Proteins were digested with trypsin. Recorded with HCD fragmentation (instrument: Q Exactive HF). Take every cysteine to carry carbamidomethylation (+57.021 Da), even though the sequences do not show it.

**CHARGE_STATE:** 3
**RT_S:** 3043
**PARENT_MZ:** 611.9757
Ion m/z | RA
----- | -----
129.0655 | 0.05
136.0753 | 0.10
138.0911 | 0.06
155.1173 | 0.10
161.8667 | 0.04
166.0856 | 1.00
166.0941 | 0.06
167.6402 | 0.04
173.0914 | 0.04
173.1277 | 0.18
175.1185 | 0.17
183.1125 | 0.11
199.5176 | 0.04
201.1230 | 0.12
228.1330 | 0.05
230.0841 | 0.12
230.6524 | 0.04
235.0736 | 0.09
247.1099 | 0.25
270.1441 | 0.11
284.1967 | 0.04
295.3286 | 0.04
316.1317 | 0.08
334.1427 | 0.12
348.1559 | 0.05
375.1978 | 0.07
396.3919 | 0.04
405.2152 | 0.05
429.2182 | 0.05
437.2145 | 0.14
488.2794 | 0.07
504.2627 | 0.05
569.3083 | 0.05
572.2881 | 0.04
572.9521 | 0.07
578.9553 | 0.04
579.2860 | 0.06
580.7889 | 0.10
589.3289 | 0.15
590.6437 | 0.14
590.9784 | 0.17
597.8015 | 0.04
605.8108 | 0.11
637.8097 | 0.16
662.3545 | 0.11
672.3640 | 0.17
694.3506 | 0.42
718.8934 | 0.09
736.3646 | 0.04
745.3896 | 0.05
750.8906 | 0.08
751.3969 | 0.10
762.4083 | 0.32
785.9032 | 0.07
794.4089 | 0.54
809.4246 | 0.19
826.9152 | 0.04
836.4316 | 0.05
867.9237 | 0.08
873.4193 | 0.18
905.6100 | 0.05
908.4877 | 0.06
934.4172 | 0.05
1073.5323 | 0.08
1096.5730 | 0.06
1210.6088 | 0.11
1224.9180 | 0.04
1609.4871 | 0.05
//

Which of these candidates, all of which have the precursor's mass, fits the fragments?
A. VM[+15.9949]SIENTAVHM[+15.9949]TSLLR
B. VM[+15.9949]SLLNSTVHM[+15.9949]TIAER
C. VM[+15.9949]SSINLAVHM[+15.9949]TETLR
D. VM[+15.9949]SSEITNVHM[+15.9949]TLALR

B, which is VM[+15.9949]SLLNSTVHM[+15.9949]TIAER. Ion matches (b and y): 7 for A, 16 for B, 7 for C and 6 for D.

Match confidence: 99%
Matched peaks: y1 175.1185, b2-CH4SO 183.1125, b2 247.1099, b3-CH4SO 270.1441, b3-H2O 316.1317, b3 334.1427, int. M[+15.9949]SL 348.1559, y3 375.1978, y7-CH4SO++ 405.2152, b4-H2O 429.2182, y7++ 437.2145, y4 488.2794, y15+++ 578.9553, y15+++ iso1 579.2860, y10++ 580.7889, y5 589.3289, prec-CH4SO+++ 590.6437, prec-CH4SO+++ iso1 590.9784, y11-CH4SO++ 605.8108, y11++ 637.8097, y12-CH4SO++ 662.3545, y6-CH4SO 672.3640, y12++ 694.3506, y13-CH4SO++ 718.8934, y6 736.3646, y13++ 750.8906, y13++ iso1 751.3969, y14-CH4SO++ 762.4083, y14-NH3++ 785.9032, y14++ 794.4089, y7-CH4SO 809.4246, y15++ 867.9237, y7 873.4193, y8-CH4SO 908.4877, y9 1073.5323, y10-CH4SO 1096.5730, y11-CH4SO 1210.6088